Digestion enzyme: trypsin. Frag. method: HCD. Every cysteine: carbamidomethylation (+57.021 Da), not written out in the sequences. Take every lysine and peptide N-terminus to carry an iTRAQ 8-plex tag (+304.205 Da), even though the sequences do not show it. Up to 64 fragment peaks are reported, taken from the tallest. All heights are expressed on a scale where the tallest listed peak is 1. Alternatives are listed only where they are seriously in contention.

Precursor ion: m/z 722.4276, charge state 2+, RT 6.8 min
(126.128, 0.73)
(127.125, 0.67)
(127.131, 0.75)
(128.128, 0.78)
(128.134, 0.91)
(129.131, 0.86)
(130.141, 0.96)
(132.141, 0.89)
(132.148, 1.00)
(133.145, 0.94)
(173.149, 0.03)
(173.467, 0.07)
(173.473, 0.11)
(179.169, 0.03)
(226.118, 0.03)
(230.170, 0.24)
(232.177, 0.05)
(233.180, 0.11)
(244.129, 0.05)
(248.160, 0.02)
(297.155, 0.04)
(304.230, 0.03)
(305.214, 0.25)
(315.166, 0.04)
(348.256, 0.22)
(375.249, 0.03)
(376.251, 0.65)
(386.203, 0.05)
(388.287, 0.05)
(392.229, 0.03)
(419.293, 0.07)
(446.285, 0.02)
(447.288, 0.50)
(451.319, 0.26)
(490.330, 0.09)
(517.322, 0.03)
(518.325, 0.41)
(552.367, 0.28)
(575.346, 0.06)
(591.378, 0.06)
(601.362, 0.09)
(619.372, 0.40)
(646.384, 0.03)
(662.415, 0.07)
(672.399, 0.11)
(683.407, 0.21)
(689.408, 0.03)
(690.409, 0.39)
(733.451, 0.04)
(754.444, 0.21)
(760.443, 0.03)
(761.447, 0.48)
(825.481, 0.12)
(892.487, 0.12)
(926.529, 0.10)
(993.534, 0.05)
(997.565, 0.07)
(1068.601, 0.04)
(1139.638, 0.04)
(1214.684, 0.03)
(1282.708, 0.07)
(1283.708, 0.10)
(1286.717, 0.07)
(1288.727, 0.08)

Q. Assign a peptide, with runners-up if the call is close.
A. AAATAAMTK
Probability: 99%

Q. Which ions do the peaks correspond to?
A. y(1) (451.319); y(2) (552.367); y(3) (683.407); y(4) (754.444); y(5) (825.481); y(6) (926.529); y(7) (997.565); y(8) (1068.601); b(1) (376.251); b(2) (447.288); b(3) (518.325); b(4) (619.372); b(5) (690.409); b(6) (761.447); b(7) (892.487); b(8) (993.534); b(4)-H2O (601.362); b(5)-H2O (672.399); a(1) (348.256); a(2) (419.293); a(3) (490.330); a(4) (591.378); a(5) (662.415); a(6) (733.451); internal-AAT-H2O (226.118); internal-AAT (244.129); internal-AATA (315.166); tag ion (305.214)